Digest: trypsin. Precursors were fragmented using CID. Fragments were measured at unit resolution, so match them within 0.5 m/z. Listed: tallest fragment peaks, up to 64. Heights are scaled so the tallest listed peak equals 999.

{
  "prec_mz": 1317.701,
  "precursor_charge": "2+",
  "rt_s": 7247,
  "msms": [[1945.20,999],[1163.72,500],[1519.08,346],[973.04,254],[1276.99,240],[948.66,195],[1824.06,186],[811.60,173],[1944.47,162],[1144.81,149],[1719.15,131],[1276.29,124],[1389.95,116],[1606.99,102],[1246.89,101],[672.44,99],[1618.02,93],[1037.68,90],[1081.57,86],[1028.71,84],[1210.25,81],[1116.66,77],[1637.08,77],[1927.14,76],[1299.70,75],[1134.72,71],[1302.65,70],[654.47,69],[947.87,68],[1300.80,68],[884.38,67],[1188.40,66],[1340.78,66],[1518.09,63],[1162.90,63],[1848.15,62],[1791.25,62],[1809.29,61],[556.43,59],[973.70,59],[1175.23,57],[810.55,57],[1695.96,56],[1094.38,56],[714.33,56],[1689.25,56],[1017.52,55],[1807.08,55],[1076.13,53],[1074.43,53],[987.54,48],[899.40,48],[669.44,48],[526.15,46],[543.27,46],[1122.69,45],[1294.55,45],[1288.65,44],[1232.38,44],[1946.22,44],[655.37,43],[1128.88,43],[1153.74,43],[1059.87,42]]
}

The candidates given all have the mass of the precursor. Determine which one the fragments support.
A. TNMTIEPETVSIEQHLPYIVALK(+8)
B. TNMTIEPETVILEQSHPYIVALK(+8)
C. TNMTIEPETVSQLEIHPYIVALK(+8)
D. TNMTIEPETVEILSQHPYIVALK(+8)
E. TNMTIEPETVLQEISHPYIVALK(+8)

D: TNMTIEPETVEILSQHPYIVALK(+8). Matches among the b and y ions: 15 for A, 17 for B, 16 for C, 19 for D and 16 for E.

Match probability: 0.99
Annotation:
- b5-18, 543.27
- b6-18, 672.44
- y7, 811.60
- b8-17, 899.40
- y8, 948.66
- y17^2, 973.04
- b9, 1017.52
- y18-18^2, 1028.71
- y18^2, 1037.68
- y19^2, 1094.38
- b10, 1116.66
- y20^2, 1144.81
- y10, 1163.72
- y21^2, 1210.25
- y11, 1276.99
- b12-18, 1340.78
- y12, 1389.95
- y13, 1519.08
- y14, 1618.02
- y15, 1719.15
- b16-17, 1807.08
- b16, 1824.06
- y16, 1848.15
- y17-18, 1927.14
- y17, 1945.20
- y17 13C, 1946.22